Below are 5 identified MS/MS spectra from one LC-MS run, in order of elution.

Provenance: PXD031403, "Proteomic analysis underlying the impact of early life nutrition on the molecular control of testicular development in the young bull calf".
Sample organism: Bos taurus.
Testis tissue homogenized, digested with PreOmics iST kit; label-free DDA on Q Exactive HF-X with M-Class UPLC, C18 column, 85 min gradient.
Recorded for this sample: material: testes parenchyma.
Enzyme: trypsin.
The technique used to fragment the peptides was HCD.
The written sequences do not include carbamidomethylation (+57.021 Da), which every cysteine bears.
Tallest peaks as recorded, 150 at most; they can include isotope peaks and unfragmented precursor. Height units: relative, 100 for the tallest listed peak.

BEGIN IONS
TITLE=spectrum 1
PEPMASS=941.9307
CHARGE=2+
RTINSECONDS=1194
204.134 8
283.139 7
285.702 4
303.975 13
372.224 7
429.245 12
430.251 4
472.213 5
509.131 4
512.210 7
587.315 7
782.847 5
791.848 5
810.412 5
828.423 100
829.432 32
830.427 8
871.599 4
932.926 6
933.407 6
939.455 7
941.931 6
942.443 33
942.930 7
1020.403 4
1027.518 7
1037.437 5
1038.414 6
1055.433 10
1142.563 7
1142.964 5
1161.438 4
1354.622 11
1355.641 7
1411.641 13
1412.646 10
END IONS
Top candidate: AASAGNGPDDAQPGSSAGPAGK
Est. probability: 0.90
Elemental formula: C75H119N25O32 | Monoisotopic mass: 1881.8453 Da | Intensity explained: 75%
Labelled peaks: y2 (204.134) | y4 (372.224) | y5 (429.245) | y7 (587.315) | y10 (828.423) | y12 (1027.518) | y15 (1354.622) | y16 (1411.641) | y18^2 (791.848) | b6 (472.213) | b12 (1055.433) | y10-H2O (810.412) | y11-NH3 (939.455) | y18-H2O^2 (782.847) | b4-H2O (283.139) | b7-NH3 (512.210) | b12-H2O (1037.437) | b12-NH3 (1038.414) | prec-H2O^2 (932.926) | prec-NH3^2 (933.407) | prec^2 (941.931) | y5 iso1 (430.251) | y10 iso1 (829.432) | y16 iso1 (1412.646)

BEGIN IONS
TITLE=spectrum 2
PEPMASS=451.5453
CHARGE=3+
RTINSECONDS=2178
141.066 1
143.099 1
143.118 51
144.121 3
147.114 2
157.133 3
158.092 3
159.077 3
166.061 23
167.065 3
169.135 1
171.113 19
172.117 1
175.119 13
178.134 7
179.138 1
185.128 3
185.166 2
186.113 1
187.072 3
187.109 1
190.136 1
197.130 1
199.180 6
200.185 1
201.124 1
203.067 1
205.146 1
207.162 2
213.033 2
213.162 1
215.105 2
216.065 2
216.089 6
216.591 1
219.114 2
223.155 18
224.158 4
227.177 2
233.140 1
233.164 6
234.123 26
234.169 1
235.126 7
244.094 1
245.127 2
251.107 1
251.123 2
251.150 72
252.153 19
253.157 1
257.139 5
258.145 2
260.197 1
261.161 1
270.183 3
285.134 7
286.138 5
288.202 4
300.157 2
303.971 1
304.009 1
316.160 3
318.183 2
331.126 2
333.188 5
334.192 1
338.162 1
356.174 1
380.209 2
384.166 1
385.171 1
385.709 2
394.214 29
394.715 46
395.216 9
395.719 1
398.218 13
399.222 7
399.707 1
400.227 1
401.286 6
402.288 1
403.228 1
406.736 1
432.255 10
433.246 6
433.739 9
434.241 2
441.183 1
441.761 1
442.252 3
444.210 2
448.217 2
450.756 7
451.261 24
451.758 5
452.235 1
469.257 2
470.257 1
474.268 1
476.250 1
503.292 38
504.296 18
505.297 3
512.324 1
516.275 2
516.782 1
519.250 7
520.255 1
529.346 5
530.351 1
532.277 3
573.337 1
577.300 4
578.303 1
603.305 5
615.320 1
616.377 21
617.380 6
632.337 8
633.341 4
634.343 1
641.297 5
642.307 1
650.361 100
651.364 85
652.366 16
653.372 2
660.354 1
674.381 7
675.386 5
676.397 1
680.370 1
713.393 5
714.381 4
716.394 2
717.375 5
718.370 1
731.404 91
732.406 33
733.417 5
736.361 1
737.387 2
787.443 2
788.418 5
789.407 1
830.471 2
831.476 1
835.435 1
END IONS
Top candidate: ADDQWGPEGHLK
Est. probability: 0.90
Elemental formula: C59H85N17O20 | Monoisotopic mass: 1351.6157 Da | Intensity explained: 1%
Labelled peaks: y1 (147.114) | y2 (260.197) | y6 (680.370) | y11^2 (641.297) | b2 (187.072) | a2 (159.077)

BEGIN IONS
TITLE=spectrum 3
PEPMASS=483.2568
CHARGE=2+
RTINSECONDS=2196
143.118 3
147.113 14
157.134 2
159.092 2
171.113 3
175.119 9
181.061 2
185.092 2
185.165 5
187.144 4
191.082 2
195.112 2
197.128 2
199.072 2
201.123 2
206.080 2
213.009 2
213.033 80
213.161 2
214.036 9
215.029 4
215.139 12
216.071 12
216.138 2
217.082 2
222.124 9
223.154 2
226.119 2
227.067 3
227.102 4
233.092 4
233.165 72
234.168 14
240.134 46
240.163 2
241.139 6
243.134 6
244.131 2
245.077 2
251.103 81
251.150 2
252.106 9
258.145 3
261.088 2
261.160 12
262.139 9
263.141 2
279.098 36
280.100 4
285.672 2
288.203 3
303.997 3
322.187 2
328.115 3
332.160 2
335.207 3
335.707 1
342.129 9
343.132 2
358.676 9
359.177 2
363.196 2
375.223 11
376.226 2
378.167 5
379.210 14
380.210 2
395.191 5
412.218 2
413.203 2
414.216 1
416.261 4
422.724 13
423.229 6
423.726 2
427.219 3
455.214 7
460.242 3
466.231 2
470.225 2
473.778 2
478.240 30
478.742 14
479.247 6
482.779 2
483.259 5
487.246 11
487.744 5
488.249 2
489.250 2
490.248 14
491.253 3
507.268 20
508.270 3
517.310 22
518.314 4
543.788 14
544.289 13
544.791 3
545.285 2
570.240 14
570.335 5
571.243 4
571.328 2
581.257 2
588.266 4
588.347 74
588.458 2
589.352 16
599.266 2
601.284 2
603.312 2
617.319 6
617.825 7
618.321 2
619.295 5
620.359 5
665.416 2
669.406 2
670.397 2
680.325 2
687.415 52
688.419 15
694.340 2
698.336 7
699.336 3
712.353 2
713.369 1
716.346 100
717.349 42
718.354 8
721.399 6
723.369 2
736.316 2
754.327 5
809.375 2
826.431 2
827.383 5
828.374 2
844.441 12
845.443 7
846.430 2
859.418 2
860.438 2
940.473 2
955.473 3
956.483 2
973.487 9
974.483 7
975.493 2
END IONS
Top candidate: DYVATQLR
Est. probability: 0.99
Elemental formula: C42H68N12O14 | Monoisotopic mass: 964.4978 Da | Intensity explained: 28%
Labelled peaks: y1 (175.119) | y2 (288.203) | y3 (416.261) | y4 (517.310) | y5 (588.347) | y6 (687.415) | b2 (279.098) | b3 (378.167) | y5-H2O (570.335) | y5-H2O^2 (285.672) | y6-H2O (669.406) | y6-H2O^2 (335.207) | b2-H2O (261.088) | a2 (251.103) | prec^2 (483.259) | a2 iso1 (252.106) | b2 iso1 (280.100) | y6-H2O^2 iso1 (335.707) | y4 iso1 (518.314) | y5 iso1 (589.352) | y6 iso1 (688.419)

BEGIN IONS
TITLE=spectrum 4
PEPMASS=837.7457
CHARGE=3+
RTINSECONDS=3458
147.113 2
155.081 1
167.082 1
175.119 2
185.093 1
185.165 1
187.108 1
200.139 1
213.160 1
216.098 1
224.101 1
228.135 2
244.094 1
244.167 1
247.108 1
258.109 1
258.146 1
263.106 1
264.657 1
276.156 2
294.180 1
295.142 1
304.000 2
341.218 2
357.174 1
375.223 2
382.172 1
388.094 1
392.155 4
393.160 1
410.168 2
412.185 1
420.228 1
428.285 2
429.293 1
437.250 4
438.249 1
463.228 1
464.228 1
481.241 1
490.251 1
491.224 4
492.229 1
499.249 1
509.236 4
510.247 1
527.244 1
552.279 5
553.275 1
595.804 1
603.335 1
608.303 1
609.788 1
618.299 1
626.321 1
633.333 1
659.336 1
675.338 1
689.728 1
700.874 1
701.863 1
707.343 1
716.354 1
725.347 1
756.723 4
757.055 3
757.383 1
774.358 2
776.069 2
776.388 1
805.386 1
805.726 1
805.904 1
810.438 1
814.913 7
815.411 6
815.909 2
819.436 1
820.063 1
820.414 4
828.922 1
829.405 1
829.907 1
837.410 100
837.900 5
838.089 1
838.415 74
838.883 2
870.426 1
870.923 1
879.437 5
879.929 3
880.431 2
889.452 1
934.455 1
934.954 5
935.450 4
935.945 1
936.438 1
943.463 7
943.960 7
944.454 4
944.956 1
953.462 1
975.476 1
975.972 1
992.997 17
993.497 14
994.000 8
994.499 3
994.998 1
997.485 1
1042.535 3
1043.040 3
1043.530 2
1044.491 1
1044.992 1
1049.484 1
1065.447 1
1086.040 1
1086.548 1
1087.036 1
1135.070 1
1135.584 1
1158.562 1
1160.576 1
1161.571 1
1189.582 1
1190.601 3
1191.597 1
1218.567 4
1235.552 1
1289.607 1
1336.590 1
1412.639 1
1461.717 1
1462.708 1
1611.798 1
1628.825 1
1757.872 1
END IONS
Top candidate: EGGPSVVQEPELEGSRQELDVEK
Est. probability: 0.99
Elemental formula: C105H171N29O42 | Monoisotopic mass: 2510.2136 Da | Intensity explained: 34%
Labelled peaks: y1 (147.113) | y2 (276.156) | y3 (375.223) | y4 (490.251) | y5 (603.335) | y9^2 (552.279) | y10 (1160.576) | y12^2 (701.863) | y14 (1628.825) | y14^2 (814.913) | y15 (1757.872) | y15^2 (879.437) | y16^2 (943.463) | y17^2 (992.997) | y18^2 (1042.535) | y19^2 (1086.040) | y20^3 (756.723) | b3 (244.094) | b6 (527.244) | b7 (626.321) | y2-H2O (258.146) | y9-NH3 (1086.548) | y14-NH3 (1611.798) | y14-H2O^2 (805.904) | y15-H2O^2 (870.426) | y16-H2O^2 (934.455) | y16-NH3^2 (934.954) | b5-H2O (410.168) | b6-H2O (509.236) | b7-H2O (608.303) | a3 (216.098) | a6 (499.249) | internal-GP (155.081) | internal-PS-H2O (167.082) | internal-PS (185.093) | internal-SV (187.108) | internal-VQ-CO (200.139) | internal-VQ (228.135) | internal-QE (258.109) | y20^3 iso1 (757.055) | y20^3 iso2 (757.383) | y14^2 iso1 (815.411) | y14^2 iso2 (815.909) | y15-H2O^2 iso1 (870.923) | y16-NH3^2 iso1 (935.450) | y16-NH3^2 iso2 (935.945) | y16^2 iso1 (943.960) | y16^2 iso2 (944.454) | y16^2 iso3 (944.956) | y17^2 iso1 (993.497) | y17^2 iso2 (994.000) | y17^2 iso3 (994.499) | y18^2 iso1 (1043.040) | y10 iso1 (1161.571)

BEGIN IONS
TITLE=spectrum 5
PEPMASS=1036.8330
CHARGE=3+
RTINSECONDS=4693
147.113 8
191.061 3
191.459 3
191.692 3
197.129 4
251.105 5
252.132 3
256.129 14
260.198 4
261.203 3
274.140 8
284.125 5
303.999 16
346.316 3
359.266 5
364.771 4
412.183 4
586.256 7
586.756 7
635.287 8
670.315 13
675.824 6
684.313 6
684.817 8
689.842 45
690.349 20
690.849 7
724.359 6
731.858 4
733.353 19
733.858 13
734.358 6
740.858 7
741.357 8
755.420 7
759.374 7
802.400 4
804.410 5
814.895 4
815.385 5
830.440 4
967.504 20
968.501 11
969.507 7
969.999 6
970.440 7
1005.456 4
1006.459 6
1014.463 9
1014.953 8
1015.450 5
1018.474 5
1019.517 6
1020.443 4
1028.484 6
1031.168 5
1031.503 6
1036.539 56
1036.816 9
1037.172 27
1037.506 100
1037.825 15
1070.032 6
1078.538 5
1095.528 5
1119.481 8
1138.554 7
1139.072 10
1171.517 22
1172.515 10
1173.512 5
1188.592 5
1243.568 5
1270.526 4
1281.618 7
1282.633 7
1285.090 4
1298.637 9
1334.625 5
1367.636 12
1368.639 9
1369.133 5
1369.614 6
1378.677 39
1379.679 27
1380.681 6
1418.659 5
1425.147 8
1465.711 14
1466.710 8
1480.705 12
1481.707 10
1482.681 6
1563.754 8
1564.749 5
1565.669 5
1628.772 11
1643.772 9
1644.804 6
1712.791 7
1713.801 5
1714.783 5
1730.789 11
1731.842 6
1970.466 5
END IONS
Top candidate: SSVVDDMVHSNPVLYSPGEQPDHCVVIK
Est. probability: 0.99
Elemental formula: C134H210N36O45S2 | Monoisotopic mass: 3107.4692 Da | Intensity explained: 53%
Labelled peaks: y1 (147.113) | y2 (260.198) | y3 (359.266) | y6 (755.420) | y8 (967.504) | y11 (1281.618) | y12 (1378.677) | y12^2 (689.842) | y13 (1465.711) | y13^2 (733.353) | y14 (1628.772) | y14^2 (814.895) | y19^2 (1070.032) | y20^2 (1138.554) | b3 (274.140) | b9 (970.440) | b11 (1171.517) | b11^2 (586.256) | b13 (1367.636) | b13^2 (684.313) | b14 (1480.705) | b14^2 (740.858) | b15 (1643.772) | b16 (1730.789) | b26^2 (1425.147) | y9-NH3 (1078.538) | y13-H2O^2 (724.359) | b3-H2O (256.129) | b14-H2O^2 (731.858) | b16-H2O (1712.791) | prec-NH3^3 (1031.168) | internal-PV (197.129) | internal-YS (251.105) | internal-PGE (284.125) | internal-PGEQ (412.183) | b11^2 iso1 (586.756) | b13^2 iso1 (684.817) | y12^2 iso1 (690.349) | y12^2 iso2 (690.849) | y13^2 iso1 (733.858) | y13^2 iso2 (734.358) | b14^2 iso1 (741.357) | y8 iso1 (968.501) | y8 iso2 (969.507) | prec-NH3^3 iso1 (1031.503) | b11 iso1 (1172.515) | b11 iso2 (1173.512) | b13 iso1 (1368.639) | y12 iso1 (1379.679) | y12 iso2 (1380.681) | y13 iso1 (1466.710) | b14 iso1 (1481.707) | b16-H2O iso1 (1713.801)